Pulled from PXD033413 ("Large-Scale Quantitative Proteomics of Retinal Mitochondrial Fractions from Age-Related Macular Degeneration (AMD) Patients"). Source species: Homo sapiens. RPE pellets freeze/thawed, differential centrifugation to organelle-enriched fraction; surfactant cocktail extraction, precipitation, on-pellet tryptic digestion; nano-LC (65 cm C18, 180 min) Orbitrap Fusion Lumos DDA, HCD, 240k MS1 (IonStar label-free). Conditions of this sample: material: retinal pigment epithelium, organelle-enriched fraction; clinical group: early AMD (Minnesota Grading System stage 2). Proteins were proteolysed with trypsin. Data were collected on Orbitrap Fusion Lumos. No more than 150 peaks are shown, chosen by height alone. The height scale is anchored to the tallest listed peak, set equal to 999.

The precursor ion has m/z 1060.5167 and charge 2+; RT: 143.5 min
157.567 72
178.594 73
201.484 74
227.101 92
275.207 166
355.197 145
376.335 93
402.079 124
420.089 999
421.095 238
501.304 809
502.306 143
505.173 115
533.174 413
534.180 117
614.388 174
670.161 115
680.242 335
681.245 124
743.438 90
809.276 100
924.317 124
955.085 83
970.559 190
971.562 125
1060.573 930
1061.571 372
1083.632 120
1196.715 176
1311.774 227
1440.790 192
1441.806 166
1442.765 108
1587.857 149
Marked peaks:
| m/z | ion |
|---|---|
| 275.207 | y2+ |
| 501.304 | y4+ |
| 614.388 | y5+ |
| 743.438 | y6+ |
| 970.559 | y8+ |
| 1083.632 | y9+ |
| 1196.715 | y10+ |
| 1311.774 | y11+ |
| 1440.790 | y12+ |
| 1587.857 | y13+ |
| 420.089 | b3+ |
| 533.174 | b4+ |
| 680.242 | b5+ |
| 809.276 | b6+ |
| 924.317 | b7+ |
| 402.079 | b3-H2O+ |
| 227.101 | internal PE |
| 355.197 | internal PEK |
| 421.095 | b3+ isotope |
| 502.306 | y4+ isotope |
| 534.180 | b4+ isotope |
| 681.245 | b5+ isotope |
| 971.562 | y8+ isotope |
Peptide: C[Pyro-carbamidomethyl]EM[Oxidation]LFEDLLLNEIPEKK
How sure: fair
Measured neutral mass: 2119.019 Da